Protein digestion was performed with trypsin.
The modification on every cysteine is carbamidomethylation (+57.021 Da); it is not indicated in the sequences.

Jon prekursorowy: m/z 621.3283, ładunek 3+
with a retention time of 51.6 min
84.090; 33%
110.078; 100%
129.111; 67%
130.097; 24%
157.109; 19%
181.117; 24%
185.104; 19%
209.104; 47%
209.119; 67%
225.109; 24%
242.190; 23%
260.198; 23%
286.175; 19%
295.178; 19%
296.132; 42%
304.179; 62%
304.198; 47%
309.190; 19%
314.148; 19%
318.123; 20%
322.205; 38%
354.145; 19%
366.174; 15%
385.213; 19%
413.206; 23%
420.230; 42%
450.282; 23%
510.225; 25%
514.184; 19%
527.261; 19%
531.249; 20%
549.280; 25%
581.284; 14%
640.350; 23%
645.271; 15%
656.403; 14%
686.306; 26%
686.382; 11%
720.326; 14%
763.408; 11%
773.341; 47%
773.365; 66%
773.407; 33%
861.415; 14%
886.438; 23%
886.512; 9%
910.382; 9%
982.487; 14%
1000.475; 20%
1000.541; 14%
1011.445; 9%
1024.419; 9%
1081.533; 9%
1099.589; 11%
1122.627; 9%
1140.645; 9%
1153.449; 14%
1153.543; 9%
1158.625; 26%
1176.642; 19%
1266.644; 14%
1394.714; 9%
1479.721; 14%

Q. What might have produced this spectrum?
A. HALKPSEVNISHECLK
Confidence: 0.99
Lower-ranked matches: none

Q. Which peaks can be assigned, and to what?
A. b2 209.10, y2 260.20, b3-H2O 304.18, internal-SHE 354.15, internal-PSEV 413.21, y3 420.23, b4 450.28, y4-H2O 531.25, y4 549.28, b7 763.41, y6 773.37, y7 886.44, y8-H2O 982.49, y8 1000.48, y9-H2O 1081.53, b11-H2O 1158.63, b11 1176.64

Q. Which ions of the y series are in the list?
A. y2, y3, y4, y6, y7 and y8.

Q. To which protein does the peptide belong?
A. Lon protease (lon, A0A1A9HH19, Helicobacter pylori), residues 526 to 541.